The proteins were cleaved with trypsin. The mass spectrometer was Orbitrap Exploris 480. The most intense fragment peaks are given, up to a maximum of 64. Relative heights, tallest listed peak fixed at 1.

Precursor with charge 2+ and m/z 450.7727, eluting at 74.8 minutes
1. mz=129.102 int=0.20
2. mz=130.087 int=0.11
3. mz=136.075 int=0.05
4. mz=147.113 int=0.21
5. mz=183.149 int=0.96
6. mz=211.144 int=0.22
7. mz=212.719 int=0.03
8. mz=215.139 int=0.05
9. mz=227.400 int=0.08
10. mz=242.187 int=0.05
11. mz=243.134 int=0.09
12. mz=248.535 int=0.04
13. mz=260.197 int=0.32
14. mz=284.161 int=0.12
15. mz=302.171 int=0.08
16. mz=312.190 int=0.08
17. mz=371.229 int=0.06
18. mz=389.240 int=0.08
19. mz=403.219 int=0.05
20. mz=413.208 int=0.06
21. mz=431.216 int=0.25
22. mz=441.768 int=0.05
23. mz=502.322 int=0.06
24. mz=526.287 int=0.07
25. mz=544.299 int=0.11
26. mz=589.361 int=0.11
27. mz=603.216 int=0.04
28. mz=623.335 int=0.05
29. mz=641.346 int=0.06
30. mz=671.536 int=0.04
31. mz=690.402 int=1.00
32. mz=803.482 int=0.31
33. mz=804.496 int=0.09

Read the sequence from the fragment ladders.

The precursor at m/z 450.7727, charge 2+, has a neutral mass of 899.531 Da.

Series: y; read from: C-terminus; start: water plus a proton (19.018):
y1 147.113: +128.095 = K
y2 260.197: +113.084 = L/I
y3 389.240: +129.043 = E
y4 502.322: +113.082 = L/I
y5 589.361: +87.039 = S
y6 690.402: +101.041 = T
y7 803.482: +113.080 = L/I
Beyond the last y ion, up to the whole peptide (MH+): 97.06 = P

From a start of one proton (1.007), the b ions read from the N-terminal end:
b2 211.144: +210.137 = a gap that fits L/I + P (order open)
b3 312.190: +101.046 = T
b? 641.346: +329.156 = a stretch of undetermined residues
Final b -> MH+ less water: 241.18 = a gap that fits K + L/I (order open)

The matched sequence, PITSLEIK, has a theoretical mass of 899.533 Da. The mass differences alone cannot distinguish L from I.

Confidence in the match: 0.99
What each peak is: y1 +K = 147.113 | y2 +I = 260.197 | y3 +E = 389.240 | y4 +L = 502.322 | y5 +S = 589.361 | y6 +T = 690.402 | y7 +I = 803.482 | b2 +PI = 211.144 | b3 +T = 312.190 | b6 +SLE = 641.346 | y1-H2O = 129.102 | y1-NH3 = 130.087 | y2-H2O = 242.187 | y3-H2O = 371.229 | b6-H2O = 623.335 | a2 = 183.149 | parent-H2O^2+ = 441.768 | internal IT = 215.139 | internal LE = 243.134 | internal ITS-H2O = 284.161 | internal ITS = 302.171 | internal TSLE = 431.216